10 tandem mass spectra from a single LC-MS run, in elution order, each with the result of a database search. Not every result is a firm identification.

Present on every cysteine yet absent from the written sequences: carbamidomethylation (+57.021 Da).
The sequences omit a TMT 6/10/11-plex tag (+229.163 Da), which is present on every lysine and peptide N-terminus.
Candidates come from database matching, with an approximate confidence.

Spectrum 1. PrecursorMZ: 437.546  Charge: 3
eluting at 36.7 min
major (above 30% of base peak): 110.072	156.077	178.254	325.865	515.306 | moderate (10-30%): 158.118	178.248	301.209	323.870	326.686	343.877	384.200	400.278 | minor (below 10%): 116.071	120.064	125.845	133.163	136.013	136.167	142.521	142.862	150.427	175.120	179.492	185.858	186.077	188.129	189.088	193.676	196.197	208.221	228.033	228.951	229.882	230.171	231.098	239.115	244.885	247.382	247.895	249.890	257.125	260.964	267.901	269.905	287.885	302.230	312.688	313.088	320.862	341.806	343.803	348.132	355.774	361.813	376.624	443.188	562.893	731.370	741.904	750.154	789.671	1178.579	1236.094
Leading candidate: no peptide assigned
Precursor neutral mass: 1309.616 Da

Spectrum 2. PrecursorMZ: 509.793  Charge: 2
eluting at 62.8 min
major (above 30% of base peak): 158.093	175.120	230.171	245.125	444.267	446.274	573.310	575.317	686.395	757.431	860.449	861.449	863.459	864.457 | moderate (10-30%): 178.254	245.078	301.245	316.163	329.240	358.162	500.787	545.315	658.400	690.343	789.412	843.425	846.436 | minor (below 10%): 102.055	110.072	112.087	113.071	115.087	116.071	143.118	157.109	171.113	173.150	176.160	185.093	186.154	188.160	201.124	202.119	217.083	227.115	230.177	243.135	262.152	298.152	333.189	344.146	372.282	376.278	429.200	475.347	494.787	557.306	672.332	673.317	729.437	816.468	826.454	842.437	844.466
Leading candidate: VDELASR - 0.95
PTMs: only the fixed ones; Chemical formula: C40[13C]4H76N11[15N]O15; Monoisotopic mass: 1017.5658 Da; Explained intensity: 68%; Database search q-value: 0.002; Organism: Desulfitobacterium hafniense; Precursor neutral mass: 1017.571 Da; Residues the ladder does not order: none
Peak annotations: 102.06 is E immonium; 112.09 is R-NH3 immonium; 157.11 is y1-H2O; 158.09 is y1-NH3; 175.12 is y1; 217.08 is int DE-CO; 230.17 is cleaved tag; 243.14 is int EL; 245.08 is int DE; 245.13 is y2-NH3; 262.15 is y2; 301.25 is a1; 316.16 is y3-NH3; 329.24 is b1; 333.19 is y3; 358.16 is int DEL; 429.20 is int DELA; 444.27 is b2; 446.27 is y4; 500.79 is precursor-H2O++; 545.32 is a3; 557.31 is y5-H2O; 573.31 is b3; 575.32 is y5; 658.40 is a4; 672.33 is y6-H2O; 673.32 is y6-NH3; 686.40 is b4; 690.34 is y6; 729.44 is a5; 757.43 is b5; 816.47 is a6; 826.45 is b6-H2O; 844.47 is b6

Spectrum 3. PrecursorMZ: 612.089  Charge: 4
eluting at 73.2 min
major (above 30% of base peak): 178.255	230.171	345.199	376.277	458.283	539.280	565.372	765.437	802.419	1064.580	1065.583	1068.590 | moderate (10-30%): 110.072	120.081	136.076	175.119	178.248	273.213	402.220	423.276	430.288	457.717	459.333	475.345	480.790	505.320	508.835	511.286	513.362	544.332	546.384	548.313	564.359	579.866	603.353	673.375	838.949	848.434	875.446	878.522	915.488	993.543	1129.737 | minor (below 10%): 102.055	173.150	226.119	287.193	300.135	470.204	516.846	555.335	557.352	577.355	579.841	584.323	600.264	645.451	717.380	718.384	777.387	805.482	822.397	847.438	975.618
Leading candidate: GDHPYDSDTVPDLAKK - 0.98
PTMs: only the fixed ones; Chemical formula: C100[13C]12H176N23[15N]3O34; Monoisotopic mass: 2444.3156 Da; Explained intensity: 30%; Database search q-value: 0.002; Organism: Desulfitobacterium hafniense; Precursor neutral mass: 2444.327 Da; Residues the ladder does not order: P4-D6, S7-V10, L13-K15
Peak annotations: 110.07 is H immonium; 136.08 is Y immonium; 230.17 is cleaved tag; 287.19 is b1; 376.28 is y1; 402.22 is b2; 457.72 is b6++; 459.33 is y4++; 511.29 is a3; 516.85 is y5++; 539.28 is b3; 565.37 is y6++; 600.26 is b9-H2O++; 1129.74 is y6

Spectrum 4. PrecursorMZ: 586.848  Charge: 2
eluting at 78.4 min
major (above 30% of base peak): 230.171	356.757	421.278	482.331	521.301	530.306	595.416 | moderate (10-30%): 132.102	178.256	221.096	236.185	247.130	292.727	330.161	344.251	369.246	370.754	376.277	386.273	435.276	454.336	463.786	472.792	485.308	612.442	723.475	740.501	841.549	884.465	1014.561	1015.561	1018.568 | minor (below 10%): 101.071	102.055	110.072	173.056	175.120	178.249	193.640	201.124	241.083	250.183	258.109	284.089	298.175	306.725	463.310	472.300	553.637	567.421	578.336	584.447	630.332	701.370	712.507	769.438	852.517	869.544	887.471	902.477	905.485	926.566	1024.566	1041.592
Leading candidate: RLLQEGDL - 0.85
PTMs: only the fixed ones; Chemical formula: C48[13C]4H90N13[15N]O16; Monoisotopic mass: 1171.6764 Da; Explained intensity: 46%; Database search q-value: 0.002; Organism: Desulfitobacterium hafniense; Precursor neutral mass: 1171.681 Da; Residues the ladder does not order: none
Peak annotations: 101.07 is Q immonium; 102.06 is E immonium; 132.10 is y1; 230.17 is cleaved tag; 247.13 is y2; 370.75 is b4++; 386.27 is b1; 435.28 is b5++; 463.79 is b6++; 482.33 is b2-NH3; 521.30 is b7++; 578.34 is precursor-NH3++; 584.45 is a3; 595.42 is b3-NH3; 612.44 is b3; 712.51 is a4; 723.48 is b4-NH3; 740.50 is b4; 841.55 is a5; 852.52 is b5-NH3; 869.54 is b5; 926.57 is b6; 1024.57 is b7-NH3; 1041.59 is b7

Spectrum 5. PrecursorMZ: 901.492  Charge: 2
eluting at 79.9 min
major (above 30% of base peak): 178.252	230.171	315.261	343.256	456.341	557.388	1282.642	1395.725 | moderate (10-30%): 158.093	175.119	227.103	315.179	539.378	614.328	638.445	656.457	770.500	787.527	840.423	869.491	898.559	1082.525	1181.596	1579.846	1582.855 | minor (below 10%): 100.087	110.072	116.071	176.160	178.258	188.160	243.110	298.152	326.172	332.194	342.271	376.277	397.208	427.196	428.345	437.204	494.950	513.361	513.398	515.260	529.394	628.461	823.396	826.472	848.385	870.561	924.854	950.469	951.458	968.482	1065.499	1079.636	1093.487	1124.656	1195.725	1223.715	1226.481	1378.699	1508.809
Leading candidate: IITVNQPEVAEGM(ox)R - 0.95
PTMs: oxidation on M13; Chemical formula: C74[13C]4H133N20[15N]O25S; Monoisotopic mass: 1800.9607 Da; Explained intensity: 75%; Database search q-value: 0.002; Organism: Desulfitobacterium hafniense; Precursor neutral mass: 1800.969 Da; Residues the ladder does not order: P7-E8, A10-M13
Peak annotations: 158.09 is y1-NH3; 175.12 is y1; 230.17 is cleaved tag; 315.18 is y3-CH4SO; 315.26 is a1; 326.17 is int PEV; 343.26 is b1; 397.21 is int PEVA; 428.35 is a2; 456.34 is b2; 515.26 is y5-CH4SO; 529.39 is a3; 539.38 is b3-H2O; 557.39 is b3; 614.33 is y6-CH4SO; 628.46 is a4; 638.45 is b4-H2O; 656.46 is b4; 770.50 is b5; 840.42 is y8-CH4SO; 869.49 is precursor-CH4SO++; 870.56 is a6; 898.56 is b6; 968.48 is y9-CH4SO; 1082.53 is y10-CH4SO; 1124.66 is b8; 1181.60 is y11-CH4SO; 1195.73 is a9; 1223.72 is b9; 1282.64 is y12-CH4SO; 1395.73 is y13-CH4SO

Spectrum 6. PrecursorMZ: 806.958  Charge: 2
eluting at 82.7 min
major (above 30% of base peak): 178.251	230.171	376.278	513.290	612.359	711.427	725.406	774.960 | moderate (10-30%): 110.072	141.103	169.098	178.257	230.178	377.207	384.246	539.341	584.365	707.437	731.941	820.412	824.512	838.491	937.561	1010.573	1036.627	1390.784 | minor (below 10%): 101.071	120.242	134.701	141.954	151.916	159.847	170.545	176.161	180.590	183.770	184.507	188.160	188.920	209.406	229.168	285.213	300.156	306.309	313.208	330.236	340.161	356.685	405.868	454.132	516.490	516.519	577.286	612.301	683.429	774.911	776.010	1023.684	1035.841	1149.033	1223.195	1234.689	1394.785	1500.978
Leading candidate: M(ox)AEVVIGEYK - 0.95
PTMs: oxidation on M1; Chemical formula: C67[13C]8H123N13[15N]2O21S; Monoisotopic mass: 1611.8948 Da; Explained intensity: 54%; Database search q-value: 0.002; Organism: Desulfitobacterium hafniense; Precursor neutral mass: 1611.901 Da; Residues the ladder does not order: A2-E3, G7-E8
Peak annotations: 230.17 is cleaved tag; 376.28 is y1; 377.21 is b1; 384.25 is b2-CH4SO; 513.29 is b3-CH4SO; 539.34 is y2; 577.29 is b3; 612.36 is b4-CH4SO; 711.43 is b5-CH4SO; 725.41 is y4; 774.96 is precursor-CH4SO++; 824.51 is b6-CH4SO; 838.49 is y5; 937.56 is y6; 1010.57 is b8-CH4SO; 1036.63 is y7

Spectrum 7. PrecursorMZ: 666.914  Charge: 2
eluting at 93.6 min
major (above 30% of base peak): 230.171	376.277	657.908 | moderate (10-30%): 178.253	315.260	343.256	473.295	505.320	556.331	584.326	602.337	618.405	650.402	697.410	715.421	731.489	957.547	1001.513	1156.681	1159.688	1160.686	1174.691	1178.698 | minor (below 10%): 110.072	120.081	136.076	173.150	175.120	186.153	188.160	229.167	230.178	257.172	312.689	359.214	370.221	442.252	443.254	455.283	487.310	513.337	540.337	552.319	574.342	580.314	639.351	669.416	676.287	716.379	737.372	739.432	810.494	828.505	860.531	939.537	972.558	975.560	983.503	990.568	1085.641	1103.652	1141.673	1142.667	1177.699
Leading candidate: SVEGIIEK - 0.35 / SVGEIIEK - 0.15
The order of two neighbouring residues is in doubt.
Precursor neutral mass: 1331.813 Da
Peak annotations (best match): 230.17 is cleaved tag; 376.28 is y1; 487.31 is y2-H2O; 505.32 is y2; 574.34 is a4; 584.33 is b4-H2O; 602.34 is b4; 618.41 is y3; 657.91 is precursor-H2O++; 697.41 is b5-H2O; 715.42 is b5; 731.49 is y4; 810.49 is b6-H2O; 828.51 is b6; 939.54 is b7-H2O; 957.55 is b7

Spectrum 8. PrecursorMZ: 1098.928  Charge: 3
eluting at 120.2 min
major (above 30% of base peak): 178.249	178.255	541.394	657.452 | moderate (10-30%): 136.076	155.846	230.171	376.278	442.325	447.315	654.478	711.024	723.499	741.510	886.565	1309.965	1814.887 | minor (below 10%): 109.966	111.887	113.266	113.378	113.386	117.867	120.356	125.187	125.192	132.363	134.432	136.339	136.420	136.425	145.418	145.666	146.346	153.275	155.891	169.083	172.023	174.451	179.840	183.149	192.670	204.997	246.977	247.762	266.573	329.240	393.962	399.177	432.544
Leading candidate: VLVLSYPNNPTGAIM(ox)TWEDYQPIAK - 0.90
PTMs: oxidation on M15; Chemical formula: C146[13C]8H238N32[15N]2O43S; Monoisotopic mass: 3293.7412 Da; Explained intensity: 41%; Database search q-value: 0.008; Organism: Desulfitobacterium hafniense; Precursor neutral mass: 3293.762 Da; Residues the ladder does not order: Y6-Q21, P22-I23
Peak annotations: 136.08 is Y immonium; 230.17 is cleaved tag; 329.24 is b1; 376.28 is y1; 442.33 is b2; 447.32 is y2; 541.39 is b3; 654.48 is b4; 657.45 is y4; 723.50 is b5-H2O; 741.51 is b5; 886.57 is b6-H2O

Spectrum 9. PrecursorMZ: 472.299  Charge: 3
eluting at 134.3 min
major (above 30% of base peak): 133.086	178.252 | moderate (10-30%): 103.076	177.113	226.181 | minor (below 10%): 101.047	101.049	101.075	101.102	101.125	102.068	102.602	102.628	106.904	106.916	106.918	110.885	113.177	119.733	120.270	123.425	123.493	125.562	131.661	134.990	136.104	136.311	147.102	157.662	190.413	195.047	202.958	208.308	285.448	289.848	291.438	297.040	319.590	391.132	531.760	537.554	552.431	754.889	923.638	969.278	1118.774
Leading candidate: not identified
Precursor neutral mass: 1413.875 Da

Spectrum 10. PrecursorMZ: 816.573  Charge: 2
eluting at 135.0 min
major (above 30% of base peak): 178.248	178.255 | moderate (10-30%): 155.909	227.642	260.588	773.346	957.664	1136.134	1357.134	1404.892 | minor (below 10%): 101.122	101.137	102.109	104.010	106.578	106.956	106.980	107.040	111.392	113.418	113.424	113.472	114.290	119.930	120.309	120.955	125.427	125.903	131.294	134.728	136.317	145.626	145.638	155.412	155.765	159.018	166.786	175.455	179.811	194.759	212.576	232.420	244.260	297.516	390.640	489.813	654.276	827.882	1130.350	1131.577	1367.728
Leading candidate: unknown
Precursor neutral mass: 1631.131 Da

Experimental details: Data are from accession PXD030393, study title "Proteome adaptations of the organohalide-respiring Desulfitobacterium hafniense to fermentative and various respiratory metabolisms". Organism(s): Desulfitobacterium hafniense DCB-2. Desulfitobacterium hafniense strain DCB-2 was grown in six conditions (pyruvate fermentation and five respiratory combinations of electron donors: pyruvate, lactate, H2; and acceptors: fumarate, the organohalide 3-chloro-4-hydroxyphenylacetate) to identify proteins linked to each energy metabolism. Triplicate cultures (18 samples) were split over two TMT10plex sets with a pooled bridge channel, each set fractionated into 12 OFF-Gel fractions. Recorded for this sample: strain: DCB-2; material: cells; extract: OFF-Gel peptide fraction; fraction: 02. Proteins were digested with trypsin. MS/MS on Orbitrap Fusion Lumos, fragmentation by HCD.